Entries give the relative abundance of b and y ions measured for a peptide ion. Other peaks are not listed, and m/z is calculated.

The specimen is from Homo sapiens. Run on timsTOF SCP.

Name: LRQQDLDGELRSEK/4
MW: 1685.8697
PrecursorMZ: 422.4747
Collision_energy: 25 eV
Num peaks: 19
270.19 34 b2
316.69 31 y5++
363.19 37 y3
381.21 56 y6++
398.25 33 b3
409.72 100 y7++
467.24 60 y8++
519.29 37 y4
523.78 38 y9++
526.31 22 b4
528.26 41 b9++
581.29 50 y10++
632.37 35 y5
641.34 59 b5
761.42 4 y6
818.44 54 y7
869.45 24 b7
926.47 51 b8
933.46 52 y8

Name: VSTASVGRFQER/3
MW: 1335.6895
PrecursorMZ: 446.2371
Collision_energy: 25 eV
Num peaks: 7
446.24 68 y7++
489.76 84 y8++
517.27 76 b10++
525.28 76 y9++
575.80 93 y10++
619.32 100 y11++
735.39 49 y5

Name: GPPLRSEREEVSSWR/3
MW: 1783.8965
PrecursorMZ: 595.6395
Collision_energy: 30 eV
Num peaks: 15
365.22 68 b4
446.71 19 y7++
447.25 90 b8++
511.77 77 b9++
524.76 69 y8++
535.26 44 y4
576.29 72 b10++
632.80 49 y10++
634.33 21 y5
669.34 100 b12++
712.86 54 b13++
737.39 56 b7
805.90 56 b14++
815.92 77 y13++
892.42 52 y7

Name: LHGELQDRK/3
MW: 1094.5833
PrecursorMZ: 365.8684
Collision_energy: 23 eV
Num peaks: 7
418.24 78 y3
437.21 70 b4
491.76 100 y8++
546.30 68 y4
659.38 84 y5
788.43 73 y6
845.45 57 y7

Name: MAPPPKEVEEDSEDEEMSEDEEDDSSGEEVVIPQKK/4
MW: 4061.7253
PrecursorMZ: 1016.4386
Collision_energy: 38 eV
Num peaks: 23
490.25 55 b9++
494.24 74 b5
500.32 56 y4
554.77 84 b10++
613.40 42 y5
655.80 100 b12++
708.37 57 y13++
712.47 28 y6
720.32 56 b13++
777.84 45 b14++
830.41 83 y15++
842.36 52 b15++
906.88 38 b16++
972.40 56 b17++
1015.91 12 b18++
1060.48 49 y19++
1126.00 80 y20++
1137.95 34 b20++
1190.52 37 y21++
1255.04 80 y22++
1310.59 40 b12
1377.08 73 y24++
1626.60 46 b29++

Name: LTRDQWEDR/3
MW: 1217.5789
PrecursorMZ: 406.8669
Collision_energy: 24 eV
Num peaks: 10
290.15 19 y2
419.19 20 y3
486.27 23 b4
502.73 27 y7++
553.25 100 y8++
605.27 16 y4
614.33 21 b5
733.33 16 y5
800.40 18 b6
848.35 18 y6

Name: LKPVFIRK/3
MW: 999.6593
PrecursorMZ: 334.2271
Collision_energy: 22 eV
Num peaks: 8
303.21 57 y2
331.72 53 y5++
380.25 73 y6++
416.30 67 y3
444.29 100 y7++
563.37 71 y4
662.43 61 y5
759.49 61 y6